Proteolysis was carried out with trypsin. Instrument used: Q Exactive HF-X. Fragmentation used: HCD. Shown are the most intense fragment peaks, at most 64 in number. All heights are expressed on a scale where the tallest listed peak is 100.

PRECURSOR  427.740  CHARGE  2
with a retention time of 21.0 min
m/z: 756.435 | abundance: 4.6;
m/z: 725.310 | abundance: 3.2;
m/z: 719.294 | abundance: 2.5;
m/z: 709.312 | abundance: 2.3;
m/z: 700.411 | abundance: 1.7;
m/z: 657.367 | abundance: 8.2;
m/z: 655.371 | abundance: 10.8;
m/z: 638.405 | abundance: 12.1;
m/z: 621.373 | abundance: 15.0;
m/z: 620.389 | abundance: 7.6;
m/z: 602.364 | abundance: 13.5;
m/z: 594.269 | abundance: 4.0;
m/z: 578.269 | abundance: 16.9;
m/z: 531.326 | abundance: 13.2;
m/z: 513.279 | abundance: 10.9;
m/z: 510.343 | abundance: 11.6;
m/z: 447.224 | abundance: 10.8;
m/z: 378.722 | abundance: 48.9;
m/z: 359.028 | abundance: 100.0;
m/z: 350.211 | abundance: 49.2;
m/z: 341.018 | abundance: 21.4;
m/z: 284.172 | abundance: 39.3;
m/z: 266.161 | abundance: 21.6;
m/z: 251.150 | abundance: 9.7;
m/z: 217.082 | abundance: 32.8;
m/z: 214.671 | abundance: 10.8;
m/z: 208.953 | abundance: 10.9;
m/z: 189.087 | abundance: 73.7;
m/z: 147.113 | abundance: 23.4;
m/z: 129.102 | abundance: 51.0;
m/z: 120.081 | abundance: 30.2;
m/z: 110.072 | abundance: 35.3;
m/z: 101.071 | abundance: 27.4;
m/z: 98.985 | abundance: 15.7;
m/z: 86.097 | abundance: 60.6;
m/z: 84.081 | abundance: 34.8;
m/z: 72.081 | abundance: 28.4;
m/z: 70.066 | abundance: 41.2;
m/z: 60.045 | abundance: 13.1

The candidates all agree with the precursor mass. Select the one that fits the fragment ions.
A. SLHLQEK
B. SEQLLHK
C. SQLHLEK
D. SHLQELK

(B)
b and y ions that find a matching peak: 1 for A, 5 for B, 1 for C and 1 for D.

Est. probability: 0.95
Explained peaks: 60.045 is a_1; 84.081 is immonium K-17; 86.097 is immonium L/I; 101.071 is immonium Q; 110.072 is immonium H; 129.102 is y_1-18; 147.113 is y_1; 189.087 is a_2; 217.082 is b_2; 266.161 is y_2-18; 284.172 is y_2; 510.343 is y_4; 621.373 is y_5-17; 638.405 is y_5